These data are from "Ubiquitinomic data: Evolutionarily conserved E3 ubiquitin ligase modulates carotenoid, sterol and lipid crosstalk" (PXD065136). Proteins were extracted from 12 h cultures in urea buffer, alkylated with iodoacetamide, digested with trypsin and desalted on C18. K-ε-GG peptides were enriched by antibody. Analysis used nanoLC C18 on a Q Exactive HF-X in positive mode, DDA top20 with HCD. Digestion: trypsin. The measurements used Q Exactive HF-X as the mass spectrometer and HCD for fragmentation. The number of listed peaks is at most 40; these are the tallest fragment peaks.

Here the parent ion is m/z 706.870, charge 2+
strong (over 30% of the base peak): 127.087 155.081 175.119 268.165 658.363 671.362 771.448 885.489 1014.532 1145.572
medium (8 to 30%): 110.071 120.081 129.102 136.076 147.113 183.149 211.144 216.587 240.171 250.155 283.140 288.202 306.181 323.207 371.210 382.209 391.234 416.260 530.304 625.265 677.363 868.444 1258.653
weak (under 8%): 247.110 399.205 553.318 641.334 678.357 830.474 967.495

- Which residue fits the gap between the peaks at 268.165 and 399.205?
  Gap: 131.040 | Match: methionine (M) | Residue mass: 131.040

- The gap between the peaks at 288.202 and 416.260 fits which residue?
  A difference of 128.058 is observed; it matches glutamine (Q), residue mass 128.059.

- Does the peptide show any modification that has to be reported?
  The answer is no.

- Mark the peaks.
  - y1 +R, 175.119
- y2 +L, 288.202
- y3 +Q, 416.260
- y4 +N, 530.304
- y5 +Q, 658.363
- y6 +L, 771.448
- y7 +N, 885.489
- y8 +E, 1014.532
- y9 +M, 1145.572
- y10 +L, 1258.653
- y11^2 +P, 678.357
- b2 +GP, 155.081
- b3 +L, 268.165
- b4 +M, 399.205
- y5-NH3, 641.334
- b3-H2O, 250.155
- b6-NH3, 625.265
- a2, 127.087
- a3, 240.171
- a4, 371.210
- int. PL-CO, 183.149
- int. PL, 211.144

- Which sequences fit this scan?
  GPLMENLQNQLR
Probability: 99%